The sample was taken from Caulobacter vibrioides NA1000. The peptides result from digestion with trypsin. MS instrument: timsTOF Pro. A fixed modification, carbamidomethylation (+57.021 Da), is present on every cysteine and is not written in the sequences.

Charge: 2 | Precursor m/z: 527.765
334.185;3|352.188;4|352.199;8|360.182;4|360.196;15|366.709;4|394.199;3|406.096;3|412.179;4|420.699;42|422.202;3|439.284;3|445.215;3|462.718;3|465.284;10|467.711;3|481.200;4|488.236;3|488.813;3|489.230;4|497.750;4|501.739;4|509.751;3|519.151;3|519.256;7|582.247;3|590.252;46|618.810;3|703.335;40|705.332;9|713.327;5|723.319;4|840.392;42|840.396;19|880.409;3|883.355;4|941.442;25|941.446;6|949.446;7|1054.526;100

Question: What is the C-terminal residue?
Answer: R (arginine).

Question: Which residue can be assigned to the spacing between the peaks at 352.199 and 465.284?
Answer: The residue matching the gap of 113.085 is leucine or isoleucine (L/I), residue mass 113.084.

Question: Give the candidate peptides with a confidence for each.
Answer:
- LTHIDDQGR, secure, 99%

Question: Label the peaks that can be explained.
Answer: 334.185: b3-H2O, 352.199: b3, 360.196: y3, 420.699: y7(2+), 462.718: y8-NH3(2+), 465.284: b4, 481.200: internal HIDD, 519.256: precursor-NH3(2+), 590.252: y5, 703.335: y6, 840.396: y7, 880.409: b8, 941.442: y8, 1054.526: precursor

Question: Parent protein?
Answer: Cyclic pyranopterin monophosphate synthase (moaC, B8GWX1), residues 4 to 12.

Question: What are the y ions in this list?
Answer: y3, y5, y6, y7 and y8.

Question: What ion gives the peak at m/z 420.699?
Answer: At m/z 420.699: y7(2+), corresponding to the last 7 residues (HIDDQGR), charge 2+.